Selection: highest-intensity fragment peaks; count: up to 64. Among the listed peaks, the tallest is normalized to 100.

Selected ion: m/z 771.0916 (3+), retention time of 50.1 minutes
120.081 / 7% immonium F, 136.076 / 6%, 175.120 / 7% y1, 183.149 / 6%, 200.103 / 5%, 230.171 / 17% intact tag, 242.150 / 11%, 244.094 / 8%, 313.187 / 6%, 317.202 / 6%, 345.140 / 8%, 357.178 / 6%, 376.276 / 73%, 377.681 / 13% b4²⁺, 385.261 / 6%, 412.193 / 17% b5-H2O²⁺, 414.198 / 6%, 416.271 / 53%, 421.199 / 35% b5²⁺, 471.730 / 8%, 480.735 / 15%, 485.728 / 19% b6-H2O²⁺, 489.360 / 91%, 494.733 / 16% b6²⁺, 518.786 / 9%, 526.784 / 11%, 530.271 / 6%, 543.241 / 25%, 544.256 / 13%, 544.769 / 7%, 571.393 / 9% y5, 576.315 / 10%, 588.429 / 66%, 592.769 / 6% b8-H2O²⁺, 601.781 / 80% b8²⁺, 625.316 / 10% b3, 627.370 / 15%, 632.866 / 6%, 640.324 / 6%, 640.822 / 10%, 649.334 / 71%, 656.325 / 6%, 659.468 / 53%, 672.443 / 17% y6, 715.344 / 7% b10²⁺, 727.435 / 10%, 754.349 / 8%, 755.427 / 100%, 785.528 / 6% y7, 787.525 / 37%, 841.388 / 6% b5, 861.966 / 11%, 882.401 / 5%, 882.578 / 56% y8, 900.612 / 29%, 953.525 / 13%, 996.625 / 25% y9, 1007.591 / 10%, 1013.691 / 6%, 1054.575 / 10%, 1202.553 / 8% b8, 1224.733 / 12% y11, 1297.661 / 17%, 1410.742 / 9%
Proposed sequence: [+229.1629]-EEHESFVDINPLTGIILR - 99%
PTMs: a TMT 6/10/11-plex tag on the N-terminus; Chemical formula: C101[13C]4H168N25[15N]O32; Precursor mass error: +4.6 ppm; Cleavages seen: 12 of 17; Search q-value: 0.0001; Protein: Lysosome membrane protein 2 (Scarb2, P27615); Organism: Rattus norvegicus; Residues whose order the peaks leave open: E1-H3, G14-L17
Probable second peptide in the scan: [+229.1629]-SVPNQPTTNEILQAVLK[+229.1629]/3 at m/z 770.79, with y1 376.28, b2 416.27, y2 489.36, y3 588.43, b4 627.37, y4 659.47, b5 755.43, y5 787.53, y6 900.61, b7 953.53, y7 1013.69, b8 1054.58, b10 1297.66, b11 1410.74

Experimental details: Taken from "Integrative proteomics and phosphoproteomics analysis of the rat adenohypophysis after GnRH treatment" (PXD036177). Species sampled: Rattus norvegicus. Conditions of this sample: material: adenohypophysis; multiplexed conditions: negative control and GnRH (gonadorelin) treated. The protease here was trypsin. The fragmentation method was HCD, and the measurements were made on Q Exactive HF.